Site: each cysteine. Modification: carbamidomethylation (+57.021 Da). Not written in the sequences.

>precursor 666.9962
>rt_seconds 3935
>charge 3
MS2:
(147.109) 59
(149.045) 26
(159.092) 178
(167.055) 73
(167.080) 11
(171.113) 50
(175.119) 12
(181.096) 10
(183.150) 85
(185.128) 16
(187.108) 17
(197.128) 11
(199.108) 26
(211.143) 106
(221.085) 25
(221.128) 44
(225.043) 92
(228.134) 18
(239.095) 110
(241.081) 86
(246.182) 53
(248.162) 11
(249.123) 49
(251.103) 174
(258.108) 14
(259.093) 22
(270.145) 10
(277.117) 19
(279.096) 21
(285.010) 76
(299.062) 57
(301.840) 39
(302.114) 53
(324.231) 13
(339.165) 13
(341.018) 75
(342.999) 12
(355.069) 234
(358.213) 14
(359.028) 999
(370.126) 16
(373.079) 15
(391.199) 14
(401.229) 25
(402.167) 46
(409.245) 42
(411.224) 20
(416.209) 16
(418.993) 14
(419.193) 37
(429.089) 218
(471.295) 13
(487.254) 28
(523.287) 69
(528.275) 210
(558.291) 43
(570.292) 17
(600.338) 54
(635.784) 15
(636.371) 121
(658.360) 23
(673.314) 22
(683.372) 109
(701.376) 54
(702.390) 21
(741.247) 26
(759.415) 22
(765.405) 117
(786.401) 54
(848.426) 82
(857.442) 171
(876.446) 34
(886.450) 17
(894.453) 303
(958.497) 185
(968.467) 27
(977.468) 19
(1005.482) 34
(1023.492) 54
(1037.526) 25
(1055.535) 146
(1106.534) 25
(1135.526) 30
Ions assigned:
246.182	y2 +VK
409.245	y3 +Y
523.287	y4 +N
636.371	y5 +L
765.405	y6 +E
894.453	y7 +E
1023.492	y8 +E
211.143	b2 +IP
324.231	b3 +I
471.295	b4 +F
600.338	b5 +E
701.376	b6 +T
848.426	b7 +M(+15.99)
876.446	y7-H2O
1005.482	y8-H2O
683.372	b6-H2O
183.150	a2
358.213	int(PIF)
391.199	int(LNY)
487.254	int(PIFE)
Matches:
#1 IPIFETM(+15.99)QEEELNYVK - 99%
PTMs: oxidation on M7 | Elemental formula: C90H139N19O30S | Theoretical neutral mass: 1997.9656 Da | Intensity explained: 25% | Precursor neutral mass: 1997.967 Da

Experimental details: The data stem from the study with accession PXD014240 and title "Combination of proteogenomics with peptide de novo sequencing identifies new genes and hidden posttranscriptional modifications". In terms of species, the sample is from Sordaria macrospora. The proteins underwent trypsin digestion.